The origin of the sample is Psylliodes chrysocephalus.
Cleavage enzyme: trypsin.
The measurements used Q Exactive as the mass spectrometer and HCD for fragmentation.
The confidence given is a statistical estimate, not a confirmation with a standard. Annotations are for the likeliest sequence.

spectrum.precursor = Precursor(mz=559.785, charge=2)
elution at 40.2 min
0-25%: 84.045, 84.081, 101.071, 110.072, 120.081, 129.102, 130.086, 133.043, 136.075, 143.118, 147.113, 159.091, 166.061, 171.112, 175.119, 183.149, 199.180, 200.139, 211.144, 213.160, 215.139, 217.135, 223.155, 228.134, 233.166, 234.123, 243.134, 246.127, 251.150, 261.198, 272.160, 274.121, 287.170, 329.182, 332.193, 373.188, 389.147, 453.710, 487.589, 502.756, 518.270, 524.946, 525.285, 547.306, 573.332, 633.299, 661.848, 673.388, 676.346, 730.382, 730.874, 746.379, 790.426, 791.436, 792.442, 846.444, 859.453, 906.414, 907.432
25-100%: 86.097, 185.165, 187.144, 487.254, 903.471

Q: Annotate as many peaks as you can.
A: 86.097 immonium L/I | 185.165 a_2 | 906.414 y_7 | 213.160 b_2 | 147.113 y_1 | 633.299 y_5 | 129.102 y_1-H2O | 133.043 immonium C(cam) | 746.379 y_6 | 518.270 y_4 | 332.193 y_3 | 159.091 immonium W | 389.147 int(C(+57.02)ID) | 84.081 immonium K-NH3 | 200.139 y_2-H2O | 373.188 b_3 | 453.710 y_7^2+ | 130.086 y_1-NH3

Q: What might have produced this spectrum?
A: VIC(+57.02)IDWNAK, 99%
Apparently also in the isolation window: TLGGLEMQIR, 2+, precursor 559.31. Ions: 175.119 y_1 | 215.139 b_2 | 272.160 b_3 | 329.182 b_4 | 547.306 y_4 | 676.346 y_5 | 846.444 y_7 | 903.471 y_8